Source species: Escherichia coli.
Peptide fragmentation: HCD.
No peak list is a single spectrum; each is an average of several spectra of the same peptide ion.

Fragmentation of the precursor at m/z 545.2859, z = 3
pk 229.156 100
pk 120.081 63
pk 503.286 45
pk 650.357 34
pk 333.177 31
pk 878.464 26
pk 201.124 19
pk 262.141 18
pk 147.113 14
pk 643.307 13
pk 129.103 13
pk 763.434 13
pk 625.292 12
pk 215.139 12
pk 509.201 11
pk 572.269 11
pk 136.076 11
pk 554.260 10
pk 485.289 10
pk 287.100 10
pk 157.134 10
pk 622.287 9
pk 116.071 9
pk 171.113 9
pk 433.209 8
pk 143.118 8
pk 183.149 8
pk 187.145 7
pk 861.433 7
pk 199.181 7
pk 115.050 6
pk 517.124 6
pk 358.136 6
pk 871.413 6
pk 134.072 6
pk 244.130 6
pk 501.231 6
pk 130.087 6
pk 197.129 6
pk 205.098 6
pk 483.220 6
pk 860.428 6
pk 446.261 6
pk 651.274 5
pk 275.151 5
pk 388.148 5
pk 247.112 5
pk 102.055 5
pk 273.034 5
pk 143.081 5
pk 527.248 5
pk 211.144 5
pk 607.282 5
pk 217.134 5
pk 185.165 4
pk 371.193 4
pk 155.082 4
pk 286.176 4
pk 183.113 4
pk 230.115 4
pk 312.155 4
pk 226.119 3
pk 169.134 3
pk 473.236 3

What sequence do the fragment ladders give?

At charge 3+, a precursor m/z of 545.2859 gives a neutral mass of 1632.836 Da.

y series, read from the C-terminus, starting from water plus a proton (19.018):
y1 147.113: +128.095 = K
y2 262.141: +115.028 = D
y3 333.177: +71.036 = A
y4 446.261: +113.084 = L/I
y5 503.286: +57.025 = G
y6 650.357: +147.071 = F
y7 763.434: +113.077 = L/I
y8 878.464: +115.030 = D
From the last y ion up to MH+: 755.38 = a gap, left open

b series | from N-terminus | start H+ (1.007):
b 115.050: +114.043 = maybe N, or G + G
b 287.100: +172.050 = possibly D + G
b 388.148: +101.048 = T
b 501.231: +113.083 = L/I
b 572.269: +71.038 = A
b 643.307: +71.038 = A
b 871.413: +228.106 = possibly D + L/I, or E + V, or M + P

Between the cleavages of b 643.307 and y 878.464, by the precursor mass: 113.08 = L/I

Result: <gap 114.043><gap 172.050>TLAALDLFGLADK, incomplete where a mass is shown. L stands for leucine or isoleucine, which have the same mass.

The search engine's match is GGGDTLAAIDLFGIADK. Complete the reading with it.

The gap of 114.043 is GG, calculated 114.043.
The gap of 172.050 is GD, calculated 172.048.
The peptide's calculated mass is 1632.836 Da.

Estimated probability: 0.99
Identified fragments: 120.081 [imm. F] | 503.286 [y5] | 650.357 [y6] | 333.177 [y3] | 878.464 [y8] | 262.141 [y2] | 147.113 [y1] | 643.307 [b8] | 129.103 [y1-H2O] | 763.434 [y7] | 625.292 [b8-H2O] | 215.139 [internal-TL] | 572.269 [b7] | 554.260 [b7-H2O] | 287.100 [b4] | 171.113 [internal-GI] | 433.209 [internal-DLFG] | 143.118 [internal-GI-CO] | 187.145 [internal-TL-CO] | 861.433 [y8-NH3] | 115.050 [b2] | 871.413 [b10] | 244.130 [y2-H2O] | 501.231 [b6] | 130.087 [y1-NH3] | 197.129 [internal-TL-H2O] | 205.098 [internal-FG] | 483.220 [b6-H2O] | 446.261 [y4] | 388.148 [b5] | 143.081 [internal-AA] | 371.193 [internal-AAID] | 286.176 [internal-TLA] | 473.236 [a6]